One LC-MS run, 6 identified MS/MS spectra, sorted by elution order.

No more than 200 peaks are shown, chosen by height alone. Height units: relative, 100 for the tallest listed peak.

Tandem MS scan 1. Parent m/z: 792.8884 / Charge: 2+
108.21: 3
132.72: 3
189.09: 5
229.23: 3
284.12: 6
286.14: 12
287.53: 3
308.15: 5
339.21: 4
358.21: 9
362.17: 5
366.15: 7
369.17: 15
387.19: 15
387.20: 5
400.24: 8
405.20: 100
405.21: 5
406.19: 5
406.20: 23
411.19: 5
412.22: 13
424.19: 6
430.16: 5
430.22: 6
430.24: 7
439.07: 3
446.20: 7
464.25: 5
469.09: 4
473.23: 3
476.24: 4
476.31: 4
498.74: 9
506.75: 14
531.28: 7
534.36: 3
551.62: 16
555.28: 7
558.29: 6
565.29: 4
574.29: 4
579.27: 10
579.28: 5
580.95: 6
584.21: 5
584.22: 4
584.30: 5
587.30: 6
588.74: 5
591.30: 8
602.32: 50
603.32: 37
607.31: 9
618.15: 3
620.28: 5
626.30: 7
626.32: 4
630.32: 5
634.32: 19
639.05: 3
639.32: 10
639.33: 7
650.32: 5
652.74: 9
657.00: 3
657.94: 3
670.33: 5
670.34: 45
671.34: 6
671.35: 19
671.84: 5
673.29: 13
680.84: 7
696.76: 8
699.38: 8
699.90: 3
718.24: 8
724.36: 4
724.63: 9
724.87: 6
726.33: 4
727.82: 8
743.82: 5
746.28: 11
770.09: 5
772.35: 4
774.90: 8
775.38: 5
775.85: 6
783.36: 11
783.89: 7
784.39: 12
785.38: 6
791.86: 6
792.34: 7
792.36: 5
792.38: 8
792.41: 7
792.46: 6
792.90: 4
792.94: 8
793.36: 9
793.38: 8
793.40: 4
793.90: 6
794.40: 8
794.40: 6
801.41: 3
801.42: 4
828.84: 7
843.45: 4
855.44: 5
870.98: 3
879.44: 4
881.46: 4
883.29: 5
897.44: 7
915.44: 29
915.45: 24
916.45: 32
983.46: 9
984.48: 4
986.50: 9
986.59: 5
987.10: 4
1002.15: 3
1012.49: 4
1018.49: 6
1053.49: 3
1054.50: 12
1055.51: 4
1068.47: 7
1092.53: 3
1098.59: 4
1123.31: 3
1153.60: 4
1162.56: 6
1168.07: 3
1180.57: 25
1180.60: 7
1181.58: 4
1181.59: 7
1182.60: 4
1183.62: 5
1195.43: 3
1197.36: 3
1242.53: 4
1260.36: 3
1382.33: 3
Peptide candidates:
1. KETATAPTDPPAPTST | near certain
PTMs: none
Explained intensity: 45%
Cleavages seen: 10 of 15
Explained peaks: 308.15 y3; 405.20 y4; 476.24 y5; 670.34 y7; 785.38 y8; 983.46 y10; 1054.50 y11; 430.22 b4; 531.28 b5; 602.32 b6; 699.38 b7; 915.44 b9; 1012.49 b10; 506.75 b10²⁺; 555.28 b11²⁺; 1180.60 b12; 639.32 b13²⁺; 189.09 y2-H2O; 387.19 y4-H2O; 412.22 b4-H2O; 584.30 b6-H2O; 897.44 b9-H2O; 1092.53 b11-NH3; 1162.56 b12-H2O; 630.32 b13-H2O²⁺; 680.84 b14-H2O²⁺; 724.36 b15-H2O²⁺; 783.89 p-H2O²⁺; 784.39 p-NH3²⁺; 286.14 int PTS; 464.25 int PPAPT; 579.27 int PTDPPA; 406.20 y4+i; 603.32 b6+i; 671.35 y7+i; 724.87 b15-H2O²⁺+i; 916.45 b9+i

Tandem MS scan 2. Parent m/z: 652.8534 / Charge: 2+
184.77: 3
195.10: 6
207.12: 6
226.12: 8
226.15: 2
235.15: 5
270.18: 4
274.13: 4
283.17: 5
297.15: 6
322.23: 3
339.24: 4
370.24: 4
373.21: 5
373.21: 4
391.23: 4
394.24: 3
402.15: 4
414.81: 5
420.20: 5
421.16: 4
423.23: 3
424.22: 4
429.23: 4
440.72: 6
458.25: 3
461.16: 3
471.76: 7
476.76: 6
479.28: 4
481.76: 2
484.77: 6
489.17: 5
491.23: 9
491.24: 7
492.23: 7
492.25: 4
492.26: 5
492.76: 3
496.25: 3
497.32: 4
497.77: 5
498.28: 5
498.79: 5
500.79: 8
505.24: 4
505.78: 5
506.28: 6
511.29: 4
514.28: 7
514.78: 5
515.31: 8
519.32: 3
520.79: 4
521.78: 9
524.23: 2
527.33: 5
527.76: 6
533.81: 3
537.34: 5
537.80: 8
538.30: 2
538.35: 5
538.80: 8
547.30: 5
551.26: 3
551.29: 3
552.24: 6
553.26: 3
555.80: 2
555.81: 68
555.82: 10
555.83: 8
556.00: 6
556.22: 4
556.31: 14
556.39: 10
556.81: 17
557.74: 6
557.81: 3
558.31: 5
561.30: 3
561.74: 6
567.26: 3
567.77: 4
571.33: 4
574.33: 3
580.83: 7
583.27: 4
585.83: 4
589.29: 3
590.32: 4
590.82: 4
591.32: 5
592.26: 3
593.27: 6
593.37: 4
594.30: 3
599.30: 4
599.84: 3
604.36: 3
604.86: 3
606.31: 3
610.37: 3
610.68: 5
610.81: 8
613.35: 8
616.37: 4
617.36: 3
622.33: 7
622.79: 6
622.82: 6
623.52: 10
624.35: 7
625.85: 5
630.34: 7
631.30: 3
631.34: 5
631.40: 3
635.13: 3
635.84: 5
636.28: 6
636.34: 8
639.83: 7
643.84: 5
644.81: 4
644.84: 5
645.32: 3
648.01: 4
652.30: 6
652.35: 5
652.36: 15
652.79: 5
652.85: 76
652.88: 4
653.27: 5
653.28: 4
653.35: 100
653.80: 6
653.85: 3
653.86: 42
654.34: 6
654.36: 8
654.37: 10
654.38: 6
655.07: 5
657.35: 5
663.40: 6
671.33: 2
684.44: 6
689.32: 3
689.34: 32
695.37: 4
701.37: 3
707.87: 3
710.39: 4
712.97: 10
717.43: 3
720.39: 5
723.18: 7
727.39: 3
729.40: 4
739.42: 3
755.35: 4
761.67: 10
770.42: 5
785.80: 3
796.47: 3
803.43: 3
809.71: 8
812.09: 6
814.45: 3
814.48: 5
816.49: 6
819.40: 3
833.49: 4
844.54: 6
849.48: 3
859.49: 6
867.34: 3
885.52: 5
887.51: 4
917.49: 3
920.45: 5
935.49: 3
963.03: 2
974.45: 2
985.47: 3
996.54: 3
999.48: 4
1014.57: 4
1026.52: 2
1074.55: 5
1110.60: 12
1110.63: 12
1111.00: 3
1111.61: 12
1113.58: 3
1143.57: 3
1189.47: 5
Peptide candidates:
1. GHPQAPTPKLSTA | near certain
PTMs: none
Explained intensity: 23%
Cleavages seen: 9 of 12
Explained peaks: 391.23 y4; 519.32 y5; 616.37 y6; 717.43 y7; 814.48 y8; 885.52 y9; 1110.63 y11; 555.81 y11²⁺; 624.35 y12²⁺; 420.20 b4; 491.24 b5; 689.34 b7; 514.28 b10²⁺; 373.21 y4-H2O; 796.47 y8-H2O; 996.54 y10-NH3; 498.28 y10-H2O²⁺; 547.30 y11-NH3²⁺; 274.13 b3-H2O; 671.33 b7-H2O; 505.78 b10-NH3²⁺; 643.84 p-H2O²⁺; 652.85 p²⁺; 339.24 int PKL; 537.34 int PTPKL; 492.25 b5+i; 498.79 y10-H2O²⁺+i

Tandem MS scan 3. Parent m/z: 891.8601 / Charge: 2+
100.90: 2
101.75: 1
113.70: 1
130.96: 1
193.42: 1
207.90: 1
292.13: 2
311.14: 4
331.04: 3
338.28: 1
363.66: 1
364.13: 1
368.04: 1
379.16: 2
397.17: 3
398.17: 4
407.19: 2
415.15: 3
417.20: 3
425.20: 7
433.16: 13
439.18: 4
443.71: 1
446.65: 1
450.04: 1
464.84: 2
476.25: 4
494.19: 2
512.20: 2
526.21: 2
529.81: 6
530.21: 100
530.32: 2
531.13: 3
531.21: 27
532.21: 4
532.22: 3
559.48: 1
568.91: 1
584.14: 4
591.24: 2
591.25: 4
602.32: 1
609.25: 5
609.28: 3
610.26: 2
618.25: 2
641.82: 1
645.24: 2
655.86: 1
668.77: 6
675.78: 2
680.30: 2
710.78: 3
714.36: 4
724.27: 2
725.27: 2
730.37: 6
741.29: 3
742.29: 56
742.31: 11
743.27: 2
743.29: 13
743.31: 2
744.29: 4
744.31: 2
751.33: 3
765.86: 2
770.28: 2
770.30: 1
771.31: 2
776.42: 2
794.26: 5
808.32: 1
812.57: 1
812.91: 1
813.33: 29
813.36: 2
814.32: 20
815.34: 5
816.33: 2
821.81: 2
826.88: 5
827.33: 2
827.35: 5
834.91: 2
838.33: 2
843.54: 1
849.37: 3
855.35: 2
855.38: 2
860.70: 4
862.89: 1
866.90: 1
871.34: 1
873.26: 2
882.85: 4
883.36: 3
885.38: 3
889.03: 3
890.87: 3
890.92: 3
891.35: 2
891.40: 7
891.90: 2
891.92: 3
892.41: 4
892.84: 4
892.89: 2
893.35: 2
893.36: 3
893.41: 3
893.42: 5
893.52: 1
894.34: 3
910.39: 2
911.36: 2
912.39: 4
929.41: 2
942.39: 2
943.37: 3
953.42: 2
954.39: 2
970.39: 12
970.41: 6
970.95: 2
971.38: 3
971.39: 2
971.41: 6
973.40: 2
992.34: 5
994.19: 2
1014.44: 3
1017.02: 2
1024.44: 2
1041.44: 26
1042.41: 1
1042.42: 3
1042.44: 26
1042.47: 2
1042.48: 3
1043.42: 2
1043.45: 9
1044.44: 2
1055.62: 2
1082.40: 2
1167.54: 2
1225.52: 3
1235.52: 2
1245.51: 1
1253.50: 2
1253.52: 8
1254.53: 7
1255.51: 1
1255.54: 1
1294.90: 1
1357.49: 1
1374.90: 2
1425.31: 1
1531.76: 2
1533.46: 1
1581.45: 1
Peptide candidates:
1. TPPEDDSEVAPDPPSDD | near certain
PTMs: none
Explained intensity: 50%
Cleavages seen: 8 of 16
Explained peaks: 433.16 y4; 530.21 y5; 645.24 y6; 813.33 y8; 912.39 y9; 425.20 b4; 742.29 b7; 871.34 b8; 970.41 b9; 1041.44 b10; 1253.52 b12; 415.15 y4-H2O; 512.20 y5-H2O; 407.19 b4-H2O; 724.27 b7-H2O; 1235.52 b12-H2O; 882.85 p-H2O²⁺; 397.17 int DPPS; 439.18 int PPED; 609.25 int PDPPSD; 531.21 y5+i; 532.21 y5+2i; 743.29 b7+i; 744.29 b7+2i; 883.36 p-H2O²⁺+i; 1042.44 b10+i; 1254.53 b12+i; 1255.54 b12+2i

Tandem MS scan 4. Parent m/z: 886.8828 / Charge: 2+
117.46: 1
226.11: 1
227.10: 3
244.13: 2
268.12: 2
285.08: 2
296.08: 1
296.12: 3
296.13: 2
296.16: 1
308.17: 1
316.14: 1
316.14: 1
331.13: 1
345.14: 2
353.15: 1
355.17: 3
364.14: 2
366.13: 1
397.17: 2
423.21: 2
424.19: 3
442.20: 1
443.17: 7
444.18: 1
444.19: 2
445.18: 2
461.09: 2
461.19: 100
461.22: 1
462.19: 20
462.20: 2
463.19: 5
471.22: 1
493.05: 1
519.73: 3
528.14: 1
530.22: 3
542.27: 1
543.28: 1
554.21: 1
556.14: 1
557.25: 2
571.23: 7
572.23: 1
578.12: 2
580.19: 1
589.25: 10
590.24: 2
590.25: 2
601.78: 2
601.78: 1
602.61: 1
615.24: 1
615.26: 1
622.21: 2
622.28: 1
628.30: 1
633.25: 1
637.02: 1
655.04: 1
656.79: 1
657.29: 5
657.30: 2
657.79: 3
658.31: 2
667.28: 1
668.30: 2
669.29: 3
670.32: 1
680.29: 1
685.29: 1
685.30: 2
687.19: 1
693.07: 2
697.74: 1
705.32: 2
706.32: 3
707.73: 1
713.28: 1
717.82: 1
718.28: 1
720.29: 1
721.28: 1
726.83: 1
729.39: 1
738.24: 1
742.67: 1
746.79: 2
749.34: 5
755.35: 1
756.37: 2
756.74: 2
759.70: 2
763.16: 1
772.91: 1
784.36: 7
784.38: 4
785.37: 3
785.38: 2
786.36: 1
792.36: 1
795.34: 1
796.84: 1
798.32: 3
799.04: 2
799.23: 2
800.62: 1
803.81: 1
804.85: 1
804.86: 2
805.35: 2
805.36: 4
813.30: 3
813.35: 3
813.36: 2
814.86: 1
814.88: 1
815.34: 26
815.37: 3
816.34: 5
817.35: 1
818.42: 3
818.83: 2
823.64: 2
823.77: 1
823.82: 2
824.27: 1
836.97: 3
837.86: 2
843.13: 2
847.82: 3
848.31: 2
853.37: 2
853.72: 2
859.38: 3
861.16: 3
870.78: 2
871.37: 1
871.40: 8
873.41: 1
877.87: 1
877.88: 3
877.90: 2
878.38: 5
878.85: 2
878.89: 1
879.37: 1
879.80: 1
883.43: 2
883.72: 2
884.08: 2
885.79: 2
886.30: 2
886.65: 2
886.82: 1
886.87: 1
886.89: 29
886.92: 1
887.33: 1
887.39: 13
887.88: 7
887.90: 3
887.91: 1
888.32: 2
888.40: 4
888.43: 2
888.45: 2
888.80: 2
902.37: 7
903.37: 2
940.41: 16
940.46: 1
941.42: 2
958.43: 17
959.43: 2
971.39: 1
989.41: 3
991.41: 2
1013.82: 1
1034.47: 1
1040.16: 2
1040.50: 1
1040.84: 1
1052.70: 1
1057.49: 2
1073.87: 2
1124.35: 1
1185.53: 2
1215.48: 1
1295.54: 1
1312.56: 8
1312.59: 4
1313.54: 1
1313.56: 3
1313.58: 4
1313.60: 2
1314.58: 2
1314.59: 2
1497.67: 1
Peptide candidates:
1. AVHDFDVSSPEQPSEE | near certain
PTMs: none
Explained intensity: 57%
Cleavages seen: 11 of 15
Explained peaks: 364.14 y3; 461.19 y4; 589.25 y5; 718.28 y6; 815.34 y7; 902.37 y8; 989.41 y9; 308.17 b3; 423.21 b4; 685.30 b6; 784.36 b7; 871.40 b8; 958.43 b9; 1312.59 b12; 656.79 b12²⁺; 705.32 b13²⁺; 813.35 b15²⁺; 443.17 y4-H2O; 571.23 y5-H2O; 572.23 y5-NH3; 798.32 y7-NH3; 971.39 y9-H2O; 667.28 b6-H2O; 853.37 b8-H2O; 940.41 b9-H2O; 1295.54 b12-NH3; 804.85 b15-NH3²⁺; 657.30 a6; 756.37 a7; 877.88 p-H2O²⁺; 878.38 p-NH3²⁺; 886.89 p²⁺; 442.20 int SPEQ; 444.18 y4-H2O+i; 462.19 y4+i; 463.19 y4+2i; 590.25 y5+i; 785.37 b7+i; 805.35 b15-NH3²⁺+i; 816.34 y7+i; 817.35 y7+2i; 878.89 p-NH3²⁺+i; 887.39 p²⁺+i; 887.90 p²⁺+2i; 888.40 p²⁺+3i; 903.37 y8+i; 941.42 b9-H2O+i; 959.43 b9+i; 1313.58 b12+i; 1314.58 b12+2i; 1314.59 b12+2i

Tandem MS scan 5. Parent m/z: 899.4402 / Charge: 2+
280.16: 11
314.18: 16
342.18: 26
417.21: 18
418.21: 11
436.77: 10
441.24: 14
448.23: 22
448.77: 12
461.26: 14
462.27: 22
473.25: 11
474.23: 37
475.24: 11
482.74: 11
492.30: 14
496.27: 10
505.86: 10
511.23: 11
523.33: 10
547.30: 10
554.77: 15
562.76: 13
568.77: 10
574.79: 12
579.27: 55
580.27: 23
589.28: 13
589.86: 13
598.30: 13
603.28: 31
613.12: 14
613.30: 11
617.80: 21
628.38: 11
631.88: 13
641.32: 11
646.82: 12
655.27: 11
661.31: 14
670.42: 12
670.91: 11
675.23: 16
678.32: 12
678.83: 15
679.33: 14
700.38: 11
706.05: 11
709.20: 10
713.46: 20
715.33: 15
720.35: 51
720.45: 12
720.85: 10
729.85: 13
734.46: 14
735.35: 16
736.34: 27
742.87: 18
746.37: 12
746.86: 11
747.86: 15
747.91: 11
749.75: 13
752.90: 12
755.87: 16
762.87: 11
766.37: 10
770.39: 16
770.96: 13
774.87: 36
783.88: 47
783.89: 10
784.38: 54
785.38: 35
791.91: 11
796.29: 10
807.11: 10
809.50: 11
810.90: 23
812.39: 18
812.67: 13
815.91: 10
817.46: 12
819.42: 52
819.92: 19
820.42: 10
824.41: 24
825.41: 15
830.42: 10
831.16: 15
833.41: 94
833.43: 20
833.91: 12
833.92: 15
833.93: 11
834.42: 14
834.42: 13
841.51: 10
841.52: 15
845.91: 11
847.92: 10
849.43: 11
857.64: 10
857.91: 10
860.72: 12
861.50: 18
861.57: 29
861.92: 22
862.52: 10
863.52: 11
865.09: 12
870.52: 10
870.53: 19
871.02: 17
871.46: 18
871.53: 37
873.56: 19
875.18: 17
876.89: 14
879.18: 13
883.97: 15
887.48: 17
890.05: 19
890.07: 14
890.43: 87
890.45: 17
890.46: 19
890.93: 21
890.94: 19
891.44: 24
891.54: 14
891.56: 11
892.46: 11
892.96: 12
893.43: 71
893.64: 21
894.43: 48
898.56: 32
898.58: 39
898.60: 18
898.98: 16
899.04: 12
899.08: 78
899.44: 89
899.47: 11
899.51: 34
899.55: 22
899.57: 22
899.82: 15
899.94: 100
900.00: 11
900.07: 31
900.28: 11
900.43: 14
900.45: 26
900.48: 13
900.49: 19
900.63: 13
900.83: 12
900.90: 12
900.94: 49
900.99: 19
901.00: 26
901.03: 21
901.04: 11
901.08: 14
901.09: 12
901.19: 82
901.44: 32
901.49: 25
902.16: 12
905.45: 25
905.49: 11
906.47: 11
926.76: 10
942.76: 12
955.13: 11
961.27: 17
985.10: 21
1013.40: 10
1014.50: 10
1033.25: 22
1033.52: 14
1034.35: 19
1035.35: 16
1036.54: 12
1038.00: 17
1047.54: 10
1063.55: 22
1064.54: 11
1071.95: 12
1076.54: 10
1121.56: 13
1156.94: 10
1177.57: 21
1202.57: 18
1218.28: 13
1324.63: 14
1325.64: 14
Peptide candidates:
1. FRGSMGTGVGLGGFGGAGVGG | near certain
PTMs: none
Explained intensity: 26%
Cleavages seen: 11 of 20
Explained peaks: 417.21 y6; 474.23 y7; 678.32 y9; 735.35 y10; 905.45 y12; 448.23 b4; 579.27 b5; 893.43 b9; 1063.55 b11; 1177.57 b13; 589.28 b13²⁺; 1324.63 b14; 783.88 b18²⁺; 833.41 b19²⁺; 861.92 b20²⁺; 746.37 b17-H2O²⁺; 746.86 b17-NH3²⁺; 774.87 b18-H2O²⁺; 824.41 b19-H2O²⁺; 890.43 p-H2O²⁺; 899.44 p²⁺; 418.21 y6+i; 475.24 y7+i; 580.27 b5+i; 784.38 b18²⁺+i; 833.91 b19²⁺+i; 833.92 b19²⁺+i; 834.42 b19²⁺+2i; 834.42 b19²⁺+2i; 890.93 p-H2O²⁺+i; 891.44 p-H2O²⁺+2i; 894.43 b9+i; 1325.64 b14+i

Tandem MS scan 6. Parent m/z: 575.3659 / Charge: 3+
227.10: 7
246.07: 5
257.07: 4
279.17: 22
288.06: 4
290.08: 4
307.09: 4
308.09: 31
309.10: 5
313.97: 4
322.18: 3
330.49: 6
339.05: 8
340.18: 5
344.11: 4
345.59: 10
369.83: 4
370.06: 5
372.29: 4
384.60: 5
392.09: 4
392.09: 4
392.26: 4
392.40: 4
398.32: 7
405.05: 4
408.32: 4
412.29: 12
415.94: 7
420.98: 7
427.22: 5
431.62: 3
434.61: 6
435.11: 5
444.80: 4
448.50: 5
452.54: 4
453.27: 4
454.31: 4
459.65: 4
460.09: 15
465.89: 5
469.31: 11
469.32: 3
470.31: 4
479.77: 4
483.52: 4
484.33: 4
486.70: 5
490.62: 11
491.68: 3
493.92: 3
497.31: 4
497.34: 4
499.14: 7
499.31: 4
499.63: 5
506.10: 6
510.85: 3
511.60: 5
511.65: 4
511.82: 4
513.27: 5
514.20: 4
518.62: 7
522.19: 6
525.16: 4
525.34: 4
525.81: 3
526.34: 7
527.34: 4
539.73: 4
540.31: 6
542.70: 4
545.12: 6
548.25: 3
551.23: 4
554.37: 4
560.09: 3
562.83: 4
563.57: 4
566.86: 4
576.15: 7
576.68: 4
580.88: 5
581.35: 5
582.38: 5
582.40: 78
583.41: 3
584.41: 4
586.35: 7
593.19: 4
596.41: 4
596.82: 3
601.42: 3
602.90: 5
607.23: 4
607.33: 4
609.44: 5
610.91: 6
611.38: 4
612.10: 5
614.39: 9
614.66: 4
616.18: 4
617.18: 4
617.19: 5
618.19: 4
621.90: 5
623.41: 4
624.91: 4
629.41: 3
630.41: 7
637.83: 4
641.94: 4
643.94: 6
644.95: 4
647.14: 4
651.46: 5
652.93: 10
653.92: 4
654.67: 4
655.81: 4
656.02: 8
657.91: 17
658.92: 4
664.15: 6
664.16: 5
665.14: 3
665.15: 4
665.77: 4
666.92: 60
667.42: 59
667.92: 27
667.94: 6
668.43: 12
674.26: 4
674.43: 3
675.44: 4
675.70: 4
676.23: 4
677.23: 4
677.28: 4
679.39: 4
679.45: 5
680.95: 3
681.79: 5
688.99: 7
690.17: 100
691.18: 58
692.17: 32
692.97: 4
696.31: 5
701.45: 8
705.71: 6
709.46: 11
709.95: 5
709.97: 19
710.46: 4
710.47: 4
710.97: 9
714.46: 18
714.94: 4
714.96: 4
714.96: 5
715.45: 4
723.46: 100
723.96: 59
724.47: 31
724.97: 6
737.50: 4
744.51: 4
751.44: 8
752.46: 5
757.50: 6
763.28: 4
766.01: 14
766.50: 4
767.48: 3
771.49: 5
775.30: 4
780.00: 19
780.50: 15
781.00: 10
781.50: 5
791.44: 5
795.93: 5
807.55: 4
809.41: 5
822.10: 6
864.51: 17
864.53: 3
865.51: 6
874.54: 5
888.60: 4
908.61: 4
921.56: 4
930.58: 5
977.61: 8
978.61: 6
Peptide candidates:
1. VALKGIPKVLSPELLF | very likely
PTMs: none
Explained intensity: 34%
Cleavages seen: 8 of 15
Explained peaks: 279.17 y2; 412.29 b4; 469.31 b5; 582.40 b6; 679.45 b7; 807.55 b8; 666.92 b13²⁺; 723.46 b14²⁺; 780.00 b15²⁺; 888.60 b9-H2O; 444.80 b9-H2O²⁺; 657.91 b13-H2O²⁺; 714.94 b14-NH3²⁺; 771.49 b15-NH3²⁺; 427.22 int LSPE; 453.27 int PELL; 470.31 b5+i; 667.42 b13²⁺+i; 667.92 b13²⁺+2i; 715.45 b14-NH3²⁺+i; 723.96 b14²⁺+i; 724.47 b14²⁺+2i; 724.97 b14²⁺+3i; 780.50 b15²⁺+i; 781.00 b15²⁺+2i

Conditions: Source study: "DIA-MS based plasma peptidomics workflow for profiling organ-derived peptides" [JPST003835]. The specimen is from Mus musculus. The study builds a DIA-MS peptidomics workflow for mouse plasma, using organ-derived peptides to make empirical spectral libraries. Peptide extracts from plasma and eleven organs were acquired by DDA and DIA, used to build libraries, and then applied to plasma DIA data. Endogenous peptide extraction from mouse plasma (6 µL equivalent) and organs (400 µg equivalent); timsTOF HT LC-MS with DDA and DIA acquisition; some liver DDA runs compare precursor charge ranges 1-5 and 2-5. Conditions of this sample: material: pancreas; extract: endogenous peptide extract. Note that the peptides were measured with no protease digestion. Instrument for these spectra: timsTOF HT.